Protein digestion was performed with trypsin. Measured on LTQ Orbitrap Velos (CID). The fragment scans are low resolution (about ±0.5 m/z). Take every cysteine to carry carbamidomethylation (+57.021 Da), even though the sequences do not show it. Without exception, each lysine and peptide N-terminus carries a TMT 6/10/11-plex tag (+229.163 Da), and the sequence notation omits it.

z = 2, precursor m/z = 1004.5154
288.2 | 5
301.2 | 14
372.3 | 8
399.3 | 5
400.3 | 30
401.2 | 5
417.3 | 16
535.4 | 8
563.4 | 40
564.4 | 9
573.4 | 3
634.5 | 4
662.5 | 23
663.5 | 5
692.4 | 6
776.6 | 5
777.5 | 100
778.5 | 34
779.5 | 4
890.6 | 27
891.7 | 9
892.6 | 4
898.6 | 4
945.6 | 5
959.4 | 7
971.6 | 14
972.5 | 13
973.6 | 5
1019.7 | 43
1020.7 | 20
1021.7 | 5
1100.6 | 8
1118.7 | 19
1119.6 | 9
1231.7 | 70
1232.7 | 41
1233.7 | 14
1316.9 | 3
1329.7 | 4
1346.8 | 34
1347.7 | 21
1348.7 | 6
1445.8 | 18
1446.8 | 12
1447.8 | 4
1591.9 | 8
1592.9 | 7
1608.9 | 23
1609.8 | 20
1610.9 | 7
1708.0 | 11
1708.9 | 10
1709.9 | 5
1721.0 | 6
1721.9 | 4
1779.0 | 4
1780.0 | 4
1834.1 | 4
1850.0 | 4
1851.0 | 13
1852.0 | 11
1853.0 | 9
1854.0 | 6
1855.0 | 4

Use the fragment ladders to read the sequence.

Neutral mass 2007.016 Da (precursor m/z 1004.5154, 2+).

y-ion ladder, read starting at the C-terminus, from H2O plus a proton (19.018):
y2 288.2: +269.2 = a mass that would fit L/I + R
y3 417.3: +129.1 = E
y5 692.4: +275.1 = a mass that would fit C(+57.02) + D, or F + Q, or M(+15.99) + Q
y? 1118.7: +426.3 = an open gap
y? 1231.7: +113.0 = L/I
y? 1346.8: +115.1 = D
y? 1445.8: +99.0 = V
y? 1608.9: +163.1 = Y
y? 1708.0: +99.1 = V
The last y ion falls 300.0 short of MH+, which corresponds to A with the terminal +229.16

b ladder as read from the N-terminus, with a proton (1.007) as the base:
b1 301.2: +300.2 = A with the terminal +229.16
b3 563.4: +262.2 = a mass that would fit D + F, or D + M(+15.99), or M + M, or V + Y
b4 662.5: +99.1 = V
b5 777.5: +115.0 = D
b6 890.6: +113.1 = L/I
b7 1019.7: +129.1 = E
b? 1316.9: +297.2 = a mass that would fit C(+57.02) + H
b? 1591.9: +275.0 = a mass that would fit C(+57.02) + D, or F + Q, or M(+15.99) + Q
b? 1721.0: +129.1 = E
b? 1834.1: +113.1 = L/I
From the final b ion to the full peptide (MH+, water subtracted): 155.9 = R

These steps get as far as AVYVDLE[gap 297.2][gap 275.0]ELR, leaving the gaps open. L = Leu or Ile.

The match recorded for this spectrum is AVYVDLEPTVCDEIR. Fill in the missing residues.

- PTV: calculated 297.169, observed 297.2
- C[Carbamidomethyl]D: calculated 275.058, observed 275.0
The peptide's calculated mass is 2007.019 Da.

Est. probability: 0.99
Peak labels: 288.2 = y2, 301.2 = b1, 372.3 = a2, 399.3 = y3-H2O, 400.3 = b2 or y3-NH3, 417.3 = y3, 535.4 = a3, 563.4 = b3, 564.4 = b3 iso1, 634.5 = a4, 662.5 = b4, 663.5 = b4 iso1, 692.4 = y5, 777.5 = b5, 778.5 = b5 iso1, 890.6 = b6, 891.7 = b6 iso1, 971.6 = y8-H2O, 1019.7 = b7, 1020.7 = b7 iso1, 1100.6 = y9-H2O, 1118.7 = y9, 1119.6 = y9 iso1, 1231.7 = y10, 1232.7 = y10 iso1, 1316.9 = b10, 1329.7 = y11-NH3, 1346.8 = y11, 1347.7 = y11 iso1, 1445.8 = y12, 1446.8 = y12 iso1, 1591.9 = b12, 1592.9 = b12 iso1, 1608.9 = y13, 1609.8 = y13 iso1, 1708.0 = y14, 1708.9 = y14 iso1, 1721.0 = b13, 1721.9 = b13 iso1, 1834.1 = b14